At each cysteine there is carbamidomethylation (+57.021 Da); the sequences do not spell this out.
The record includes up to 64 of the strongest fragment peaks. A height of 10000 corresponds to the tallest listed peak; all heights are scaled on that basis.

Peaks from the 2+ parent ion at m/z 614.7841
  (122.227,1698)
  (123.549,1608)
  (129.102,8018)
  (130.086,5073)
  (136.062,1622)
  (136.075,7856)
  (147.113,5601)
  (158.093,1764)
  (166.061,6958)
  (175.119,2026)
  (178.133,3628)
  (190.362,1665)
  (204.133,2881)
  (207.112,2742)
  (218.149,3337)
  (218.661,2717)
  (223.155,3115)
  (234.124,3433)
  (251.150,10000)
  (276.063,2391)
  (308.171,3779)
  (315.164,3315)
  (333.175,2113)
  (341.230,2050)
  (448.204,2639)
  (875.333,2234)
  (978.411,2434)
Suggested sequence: LHGVCDVDEGK
Estimated confidence: 0.99
Molecular formula: C50H81N15O19S; Theoretical neutral mass: 1227.5554 Da; Precursor error: -1.4 ppm; Intensity explained: 53%; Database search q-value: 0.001; Source protein: Aspartic proteinase-like protein 2 isoform 2 (PROFUN_13095, A0A2P6N5B4); Protein positions: 333-343; Species: Planoprotostelium fungivorum
Interpreted peaks: 129.102 y_1-H2O; 130.086 y_1-NH3; 147.113 y_1; 204.133 y_2; 223.155 a_2; 251.150 b_2; 276.063 internal-CD; 308.171 b_3; 315.164 y_3-H2O; 333.175 y_3; 448.204 y_4; 978.411 y_9

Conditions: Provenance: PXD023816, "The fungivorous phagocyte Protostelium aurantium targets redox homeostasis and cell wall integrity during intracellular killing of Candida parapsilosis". Species in the dataset: Lodderomyces parapsilosis and Planoprotostelium fungivorum. The sample: material: amoeba trophozoite cytoplasmic granules; medium: 2 mM phosphate buffer with Candida parapsilosis as food; extract: 2% acetic acid extract of membrane pellet, 10 kDa concentrated. Protease: trypsin. These spectra were measured on Q Exactive HF.